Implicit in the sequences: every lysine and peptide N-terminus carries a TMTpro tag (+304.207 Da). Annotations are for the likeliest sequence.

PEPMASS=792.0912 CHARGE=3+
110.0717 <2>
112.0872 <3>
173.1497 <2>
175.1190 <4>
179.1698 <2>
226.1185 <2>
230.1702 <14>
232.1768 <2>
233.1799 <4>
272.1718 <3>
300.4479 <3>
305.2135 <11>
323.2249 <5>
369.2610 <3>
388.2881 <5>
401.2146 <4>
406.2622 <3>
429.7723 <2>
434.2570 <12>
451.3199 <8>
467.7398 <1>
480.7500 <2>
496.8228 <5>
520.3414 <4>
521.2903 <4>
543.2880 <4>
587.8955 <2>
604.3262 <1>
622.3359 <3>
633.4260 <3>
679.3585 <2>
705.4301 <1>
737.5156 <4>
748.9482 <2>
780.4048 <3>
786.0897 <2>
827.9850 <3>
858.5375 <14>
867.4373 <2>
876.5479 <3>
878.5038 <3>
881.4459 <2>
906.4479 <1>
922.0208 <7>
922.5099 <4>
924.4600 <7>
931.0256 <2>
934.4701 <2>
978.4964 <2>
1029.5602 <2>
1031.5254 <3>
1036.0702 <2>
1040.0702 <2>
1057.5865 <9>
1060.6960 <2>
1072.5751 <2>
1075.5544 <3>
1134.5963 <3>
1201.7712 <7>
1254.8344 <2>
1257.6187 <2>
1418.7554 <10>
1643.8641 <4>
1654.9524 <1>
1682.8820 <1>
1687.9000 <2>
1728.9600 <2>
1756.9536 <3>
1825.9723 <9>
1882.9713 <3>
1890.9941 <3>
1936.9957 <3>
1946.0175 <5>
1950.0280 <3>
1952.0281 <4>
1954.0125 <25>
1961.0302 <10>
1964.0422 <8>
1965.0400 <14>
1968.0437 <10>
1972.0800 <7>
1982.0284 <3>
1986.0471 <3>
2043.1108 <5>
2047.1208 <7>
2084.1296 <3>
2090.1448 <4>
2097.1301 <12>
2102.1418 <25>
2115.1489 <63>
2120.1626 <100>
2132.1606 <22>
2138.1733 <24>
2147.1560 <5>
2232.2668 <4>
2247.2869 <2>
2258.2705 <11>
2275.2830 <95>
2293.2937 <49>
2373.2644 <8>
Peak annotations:
y1 +K: 451.3199
b1 +E: 434.2570
b2 +S: 521.2903
b3 +T: 622.3359
b4 +G: 679.3585
b5 +T: 780.4048
b6 +S: 867.4373
b7 +G: 924.4600
b9 +PL: 1134.5963
b11 +QR: 1418.7554
b13 +PQ: 1643.8641
b14 +L: 1756.9536
y2-H3PO4: 520.3414
y3-H3PO4: 633.4260
y5-H3PO4: 858.5375
y5-H3PO4 2+: 429.7723
y10-H3PO4 2+: 705.4301
y11-H3PO4 2+: 748.9482
y13-H3PO4: 1654.9524
y13-H3PO4 2+: 827.9850
y14-H3PO4 2+: 878.5038
y15-H3PO4 2+: 922.0208
b3-H2O: 604.3262
b7-H2O: 906.4479
b15-H3PO4: 1825.9723
a1: 406.2622
a14: 1728.9600
p-H2O 3+: 786.0897
R-NH3 immonium: 112.0872
intact tag: 305.2135
Putative peptide: ESTGTSGPLQRPQLS(+79.97)K (0.90)
Mods: phosphorylation on S15
Molecular formula: C86[13C]14H171N24[15N]4O35P
Precursor mass error: -1.4 ppm
Explained intensity: 17%
Bond coverage: 12 of 15
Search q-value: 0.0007
Protein: Non-homologous end-joining factor 1 (NHEJ1, Q9H9Q4)
Position in protein: 273-288
Taxon: Homo sapiens
Measured neutral mass: 2373.252 Da
Order not fixed by the main ion series: P8-L9, Q10-R11, P12-Q13

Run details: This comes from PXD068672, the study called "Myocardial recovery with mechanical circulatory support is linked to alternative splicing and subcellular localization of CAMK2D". Sample from Homo sapiens. Recorded for this sample: material: left ventricular myocardium. Protease used: trypsin. The data come from Q Exactive HF-X. These are deconvoluted peaks, so an ion of higher charge, the precursor included, can appear at its 1+ m/z.